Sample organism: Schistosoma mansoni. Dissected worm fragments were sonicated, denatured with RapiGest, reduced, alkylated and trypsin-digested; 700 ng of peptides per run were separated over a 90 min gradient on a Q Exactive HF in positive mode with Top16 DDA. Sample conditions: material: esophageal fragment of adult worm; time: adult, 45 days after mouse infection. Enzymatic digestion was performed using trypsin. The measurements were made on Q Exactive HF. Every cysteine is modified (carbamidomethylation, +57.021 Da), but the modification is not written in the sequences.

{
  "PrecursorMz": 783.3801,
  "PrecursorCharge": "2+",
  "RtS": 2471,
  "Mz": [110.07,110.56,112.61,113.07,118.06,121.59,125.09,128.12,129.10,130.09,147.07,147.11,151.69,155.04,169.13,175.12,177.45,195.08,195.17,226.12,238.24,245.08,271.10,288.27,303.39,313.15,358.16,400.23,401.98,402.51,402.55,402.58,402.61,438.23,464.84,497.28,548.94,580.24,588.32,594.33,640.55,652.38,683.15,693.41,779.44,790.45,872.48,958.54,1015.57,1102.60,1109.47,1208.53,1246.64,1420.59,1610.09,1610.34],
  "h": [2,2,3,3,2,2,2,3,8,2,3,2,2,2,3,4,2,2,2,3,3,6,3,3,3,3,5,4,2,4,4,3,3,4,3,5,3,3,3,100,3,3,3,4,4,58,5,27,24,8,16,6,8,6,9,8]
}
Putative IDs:
1) GMMGSSGPAPVPPPAGR - high
Mods: none
Molecular formula: C66H108N20O20S2
Calculated mass: 1564.7490 Da
Intensity explained: 60%
Bonds covered: 10 of 16
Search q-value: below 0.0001
Precursor neutral mass: 1564.746 Da
Ion assignments: y1 = 175.12, y4 = 400.23, y5 = 497.28, y6 = 594.33, y7 = 693.41, y8 = 790.45, y10 = 958.54, y11 = 1015.57, y12 = 1102.60, y14 = 1246.64, internal-GPA = 226.12